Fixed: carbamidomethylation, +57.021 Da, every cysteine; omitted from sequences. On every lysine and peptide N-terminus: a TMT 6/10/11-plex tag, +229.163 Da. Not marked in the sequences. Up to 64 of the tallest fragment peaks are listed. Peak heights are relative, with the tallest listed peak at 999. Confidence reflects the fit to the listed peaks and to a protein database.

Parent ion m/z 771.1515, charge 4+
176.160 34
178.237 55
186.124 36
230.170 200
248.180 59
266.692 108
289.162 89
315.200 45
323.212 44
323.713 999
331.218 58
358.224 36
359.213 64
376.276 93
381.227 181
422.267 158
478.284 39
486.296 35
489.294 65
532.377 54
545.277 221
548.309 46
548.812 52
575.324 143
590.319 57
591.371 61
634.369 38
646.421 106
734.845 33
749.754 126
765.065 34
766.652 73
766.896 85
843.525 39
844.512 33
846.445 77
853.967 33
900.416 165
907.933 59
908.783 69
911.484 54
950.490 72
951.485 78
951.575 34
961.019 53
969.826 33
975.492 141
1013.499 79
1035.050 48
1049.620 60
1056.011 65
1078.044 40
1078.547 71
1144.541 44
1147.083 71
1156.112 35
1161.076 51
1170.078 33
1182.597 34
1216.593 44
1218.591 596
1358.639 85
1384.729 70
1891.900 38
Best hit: EGEPEELMVDNWRPAQPLN(deam)NRK
Assignment confidence: very high
Competing matches: none
Monoisotopic mass: 3080.5755 Da
Mass error: +0.4 ppm
Intensity explained: 67%
Cleavages seen: 13 of 21
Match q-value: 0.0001
Species: Felis catus
Residues the ladder does not order: G2-E3, P4-E5, V9-D10, N11-R13, P14-Q16, P17-L18
Fragment ions:
176.160 34 ?
178.237 55 ?
186.124 36 ?
230.170 200 cleaved tag
248.180 59 ?
266.692 108 y2^2
289.162 89 ?
315.200 45 y3-NH3^2
323.212 44 ?
323.713 999 y3^2
331.218 58 a1
358.224 36 ?
359.213 64 b1
376.276 93 y1
381.227 181 y4^2
422.267 158 ?
478.284 39 ?
486.296 35 y6^2
489.294 65 ?
532.377 54 y2
545.277 221 b3
548.309 46 ?
548.812 52 ?
575.324 143 y12^3
590.319 57 ?
591.371 61 ?
634.369 38 y9^2
646.421 106 y3
734.845 33 ?
749.754 126 ?
765.065 34 ?
766.652 73 parent-H2O^4
766.896 85 parent-NH3^4
843.525 39 ?
844.512 33 ?
846.445 77 y19^3
853.967 33 y12-NH3^2
900.416 165 b6
907.933 59 b13^2
908.783 69 ?
911.484 54 y13-NH3^2
950.490 72 ?
951.485 78 ?
951.575 34 ?
961.019 53 y14-NH3^2
969.826 33 ?
975.492 141 ?
1013.499 79 b7
1035.050 48 y15^2
1049.620 60 ?
1056.011 65 b16^2
1078.044 40 ?
1078.547 71 ?
1144.541 44 b8
1147.083 71 ?
1156.112 35 y17^2
1161.076 51 b18^2
1170.078 33 ?
1182.597 34 ?
1216.593 44 ?
1218.591 596 b19^2
1358.639 85 b10
1384.729 70 ?
1891.900 38 ?

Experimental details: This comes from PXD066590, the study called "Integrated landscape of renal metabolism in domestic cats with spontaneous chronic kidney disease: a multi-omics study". Origin (species): Felis catus. Conditions of this sample: material: kidney medulla. The sample was digested using trypsin. Spectrometer: Orbitrap Fusion Lumos.